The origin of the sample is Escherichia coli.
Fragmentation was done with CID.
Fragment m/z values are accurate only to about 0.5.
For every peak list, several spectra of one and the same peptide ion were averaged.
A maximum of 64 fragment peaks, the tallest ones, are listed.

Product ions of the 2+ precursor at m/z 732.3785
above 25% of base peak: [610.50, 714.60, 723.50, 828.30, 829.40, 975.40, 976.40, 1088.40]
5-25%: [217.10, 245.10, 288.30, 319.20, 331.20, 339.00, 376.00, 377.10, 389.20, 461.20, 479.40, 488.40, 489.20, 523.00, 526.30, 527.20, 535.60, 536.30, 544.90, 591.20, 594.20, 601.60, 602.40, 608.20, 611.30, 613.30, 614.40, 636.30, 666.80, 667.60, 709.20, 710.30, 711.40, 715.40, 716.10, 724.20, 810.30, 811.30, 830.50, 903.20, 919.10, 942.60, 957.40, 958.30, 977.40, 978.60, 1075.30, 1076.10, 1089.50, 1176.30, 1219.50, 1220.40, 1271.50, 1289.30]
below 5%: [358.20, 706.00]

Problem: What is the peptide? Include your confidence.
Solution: MIMLFTNSHTIR
Conf.: 99%
Could also be: -

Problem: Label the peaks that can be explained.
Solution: a2 (217.10) | b2 (245.10) | y2 (288.30) | b3-H2O (358.20) | b3 (376.00) | b3 isotope (377.10) | y3 (389.20) | a4 (461.20) | y8++ (488.40) | b4 (489.20) | y4 (526.30) | y4 isotope (527.20) | y9++ (544.90) | a5 (608.20) | y10++ (610.50) | y5 (613.30) | y5 isotope (614.40) | b5 (636.30) | y11++ (666.80) | y6-H2O or a6 (709.20) | y6-NH3 (710.30) | y6-NH3 isotope (711.40) | precursor-H2O++ (723.50) | y7-H2O (810.30) | y7-NH3 (811.30) | y7 (828.30) | y7 isotope (829.40) | y8-H2O (957.40) | y8-NH3 (958.30) | y8 (975.40) | y8 isotope (976.40) | b9 (1075.30) | y9 (1088.40) | y9 isotope (1089.50) | y10 (1219.50) | y10 isotope (1220.40) | b11-H2O (1271.50)

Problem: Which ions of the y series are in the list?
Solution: y2, y3, y4, y5, y7, y8, y9, y10 and y11.

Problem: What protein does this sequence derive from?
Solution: Lysine--tRNA ligase, heat inducible (lysU, P0A8N5), residues 482 to 493.

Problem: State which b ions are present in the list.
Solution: b2, b3, b4, b5 and b9.

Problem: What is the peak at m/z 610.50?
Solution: m/z: 610.50 | Ion: y10++ | Description: the last 10 residues (MLFTNSHTIR), charge 2+